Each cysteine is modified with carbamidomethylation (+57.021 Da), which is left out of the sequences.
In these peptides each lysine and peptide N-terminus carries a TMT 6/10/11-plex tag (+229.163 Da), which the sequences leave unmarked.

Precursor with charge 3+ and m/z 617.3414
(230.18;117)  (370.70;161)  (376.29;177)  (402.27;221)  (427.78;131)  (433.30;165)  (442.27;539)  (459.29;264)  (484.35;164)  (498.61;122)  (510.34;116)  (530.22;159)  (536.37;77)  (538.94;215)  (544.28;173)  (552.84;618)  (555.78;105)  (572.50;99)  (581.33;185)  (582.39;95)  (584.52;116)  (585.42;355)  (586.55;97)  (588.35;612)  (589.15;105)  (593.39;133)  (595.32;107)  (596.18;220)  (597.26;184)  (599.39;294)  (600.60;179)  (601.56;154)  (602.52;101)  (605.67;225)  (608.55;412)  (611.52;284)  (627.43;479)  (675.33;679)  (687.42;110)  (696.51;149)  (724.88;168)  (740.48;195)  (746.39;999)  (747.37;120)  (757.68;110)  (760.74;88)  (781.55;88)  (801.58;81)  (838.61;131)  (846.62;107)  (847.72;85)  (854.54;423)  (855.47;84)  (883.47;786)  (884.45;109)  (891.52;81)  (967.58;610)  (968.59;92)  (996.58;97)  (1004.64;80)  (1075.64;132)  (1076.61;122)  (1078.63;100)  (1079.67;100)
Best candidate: TAPQLNIHASEGINR, 99%
PTMs: only the fixed ones; Chemical formula: C76[13C]4H133N24[15N]O25; Calculated monoisotopic mass: 1849.0009 Da; Share of listed intensity explained: 62%; Bond coverage: 11 of 14; Protein: Tripeptidyl-peptidase 2 (TPP2, P29144); Taxon: Homo sapiens; Neutral mass: 1849.002 Da; Order not shown by the fragments: A2-Q4, G12-I13
Peak assignments:
(230.18;117) [y4++]  (370.70;161) [?]  (376.29;177) [?]  (402.27;221) [y3 or b2]  (427.78;131) [?]  (433.30;165) [?]  (442.27;539) [y8++]  (459.29;264) [y4]  (484.35;164) [b7++]  (498.61;122) [?]  (510.34;116) [?]  (530.22;159) [?]  (536.37;77) [?]  (538.94;215) [?]  (544.28;173) [?]  (552.84;618) [b8++]  (555.78;105) [y10++]  (572.50;99) [?]  (581.33;185) [?]  (582.39;95) [?]  (584.52;116) [?]  (585.42;355) [?]  (586.55;97) [?]  (588.35;612) [y5]  (589.15;105) [?]  (593.39;133) [?]  (595.32;107) [?]  (596.18;220) [?]  (597.26;184) [?]  (599.39;294) [a4]  (600.60;179) [?]  (601.56;154) [?]  (602.52;101) [?]  (605.67;225) [?]  (608.55;412) [?]  (611.52;284) [p-H2O+++]  (627.43;479) [b4]  (675.33;679) [y6]  (687.42;110) [b11-H2O++]  (696.51;149) [b11++]  (724.88;168) [y13++ or b12++]  (740.48;195) [b5]  (746.39;999) [y7]  (747.37;120) [y7 M+1]  (757.68;110) [?]  (760.74;88) [y14++]  (781.55;88) [b13++]  (801.58;81) [?]  (838.61;131) [b14++]  (846.62;107) [?]  (847.72;85) [?]  (854.54;423) [b6]  (855.47;84) [b6 M+1]  (883.47;786) [y8]  (884.45;109) [y8 M+1]  (891.52;81) [?]  (967.58;610) [b7]  (968.59;92) [b7 M+1]  (996.58;97) [y9]  (1004.64;80) [?]  (1075.64;132) [?]  (1076.61;122) [?]  (1078.63;100) [?]  (1079.67;100) [?]

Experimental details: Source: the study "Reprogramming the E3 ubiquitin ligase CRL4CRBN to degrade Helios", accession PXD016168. The analysed material came from Homo sapiens. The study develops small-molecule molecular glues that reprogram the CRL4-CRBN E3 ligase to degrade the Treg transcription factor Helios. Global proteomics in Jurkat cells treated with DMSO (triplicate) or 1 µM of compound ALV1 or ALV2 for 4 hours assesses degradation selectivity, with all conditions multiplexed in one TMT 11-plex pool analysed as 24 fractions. Sample conditions: run type: fraction series; strain: Jurkat; material: cells; health: T-cell acute lymphoblastic leukemia cell line; time: 4 hours; tmt channels: vehicle (DMSO) x3, ALV1 1 µM, ALV2 1 µM; fraction: 10. enzyme=trypsin. Spectra were recorded on Orbitrap Fusion Lumos using CID fragmentation. MS2 resolution: low (0.5 m/z tolerance).